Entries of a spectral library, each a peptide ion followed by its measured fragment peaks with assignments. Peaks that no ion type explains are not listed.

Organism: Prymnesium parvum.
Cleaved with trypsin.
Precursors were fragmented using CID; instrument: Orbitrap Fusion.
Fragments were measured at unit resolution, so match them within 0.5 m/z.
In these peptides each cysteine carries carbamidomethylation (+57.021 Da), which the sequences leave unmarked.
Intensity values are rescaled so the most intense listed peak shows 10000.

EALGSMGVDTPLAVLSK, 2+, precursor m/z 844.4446
(1374.70,1603) [y14]
(1230.85,2668) [y12]
(1099.69,9741) [y11]
(1042.62,2218) [y10]
(943.65,10000) [y9]
(925.57,1719) [y9-H2O]
(860.46,1735) [b9]
(835.44,4585) [prec-H2O++]
(828.57,1467) [y8]
(745.30,2705) [b8]
(744.34,1653) [y15++]
(727.45,6875) [y7]
(589.27,1533) [b6]
(571.22,3313) [b6-H2O]
(446.30,1526) [y4]
(347.22,3159) [y3]
Conf.: confident

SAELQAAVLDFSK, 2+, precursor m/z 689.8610
(1145.65,945) [b11]
(1091.64,2952) [y10]
(998.57,1343) [b10]
(978.59,6411) [y9]
(883.50,4453) [b9]
(850.52,10000) [y8]
(779.40,8242) [y7]
(770.39,4702) [b8]
(708.45,6157) [y6]
(680.92,4041) [prec-H2O++]
(671.36,2605) [b7]
(653.27,1716) [b7-H2O]
(610.77,1462) [y11++]
(609.35,7642) [y5]
(600.33,3770) [b6]
(582.34,1373) [b6-H2O]
(529.35,2808) [b5]
(496.24,9443) [y4]
(401.18,2681) [b4]
(381.26,2281) [y3]
(288.09,3533) [b3]
(234.16,1035) [y2]
Conf.: confident

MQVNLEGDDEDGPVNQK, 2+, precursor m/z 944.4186
(1628.86,2354) [y15]
(1530.67,1804) [y14 isotope]
(1529.67,3914) [y14]
(1500.62,1176) [b14 isotope]
(1499.53,3145) [b14]
(1481.54,1175) [b14-H2O]
(1416.60,1041) [y13 isotope]
(1415.70,2502) [y13]
(1302.55,6577) [y12]
(1285.47,1512) [b12-H2O or y12-NH3]
(1284.51,1315) [y12-H2O]
(1247.43,2122) [b11 isotope]
(1246.46,3157) [b11]
(1174.47,4243) [y11 isotope]
(1173.53,10000) [y11]
(1156.49,842) [y11-NH3]
(1131.43,1525) [b10]
(1116.41,1349) [y10]
(1001.46,2095) [y9]
(935.41,1050) [prec-H2O++]
(887.46,1978) [b8]
(886.46,2346) [y8]
(814.90,1065) [y15++]
(757.42,2603) [y7]
(715.39,2484) [b6]
(698.42,1232) [b6-NH3]
(643.39,1309) [y6 isotope]
(642.41,6533) [y6]
(585.37,3264) [y5]
(569.36,1094) [b5-NH3]
(389.24,3870) [y3]
(359.16,1827) [b3]
Conf.: confident